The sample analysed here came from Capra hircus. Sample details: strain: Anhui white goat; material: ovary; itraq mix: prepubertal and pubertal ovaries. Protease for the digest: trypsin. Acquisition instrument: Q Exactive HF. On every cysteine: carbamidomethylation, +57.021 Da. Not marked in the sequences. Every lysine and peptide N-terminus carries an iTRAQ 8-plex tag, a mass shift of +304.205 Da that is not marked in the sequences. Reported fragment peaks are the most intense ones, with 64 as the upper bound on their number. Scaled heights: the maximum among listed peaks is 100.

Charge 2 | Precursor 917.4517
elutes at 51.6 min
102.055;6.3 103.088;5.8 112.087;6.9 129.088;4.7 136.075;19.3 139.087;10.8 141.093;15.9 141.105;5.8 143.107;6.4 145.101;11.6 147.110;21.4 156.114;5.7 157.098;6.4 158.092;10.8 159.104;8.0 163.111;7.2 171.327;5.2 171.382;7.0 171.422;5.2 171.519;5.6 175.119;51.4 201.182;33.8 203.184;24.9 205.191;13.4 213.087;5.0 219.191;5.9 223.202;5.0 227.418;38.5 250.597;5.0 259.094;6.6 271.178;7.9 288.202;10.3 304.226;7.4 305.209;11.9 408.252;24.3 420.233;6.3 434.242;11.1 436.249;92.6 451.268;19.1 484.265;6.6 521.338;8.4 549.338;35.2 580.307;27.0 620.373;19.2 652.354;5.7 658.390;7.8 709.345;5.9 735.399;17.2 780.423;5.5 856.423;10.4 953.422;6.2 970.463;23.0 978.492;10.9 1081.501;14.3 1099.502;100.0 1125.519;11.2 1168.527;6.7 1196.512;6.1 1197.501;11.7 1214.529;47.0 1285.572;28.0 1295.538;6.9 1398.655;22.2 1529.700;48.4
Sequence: MLAN[Deamidated]ENFEEYLR (prob. 99%)
Mods: deamidation on N4
Chemical formula: C74[13C]7H124N19[15N]O26S
Calculated monoisotopic mass: 1832.8922 Da
Share of listed intensity explained: 63%
Bond coverage: 11 of 11
Neutral mass: 1832.889 Da
Peak assignments:
* 102.055 = imm. E
* 112.087 = imm. R-NH3
* 136.075 = imm. Y
* 158.092 = y1-NH3
* 175.119 = y1
* 259.094 = int. EE
* 271.178 = y2-NH3
* 288.202 = y2
* 408.252 = a1
* 434.242 = y3-NH3
* 436.249 = b1
* 451.268 = y3
* 521.338 = a2
* 549.338 = b2
* 580.307 = y4
* 620.373 = b3
* 709.345 = y5
* 735.399 = b4
* 856.423 = y6
* 953.422 = y7-NH3
* 970.463 = y7
* 978.492 = b6
* 1081.501 = y8-H2O
* 1099.502 = y8
* 1196.512 = y9-H2O
* 1197.501 = y9-NH3
* 1214.529 = y9
* 1285.572 = y10
* 1398.655 = y11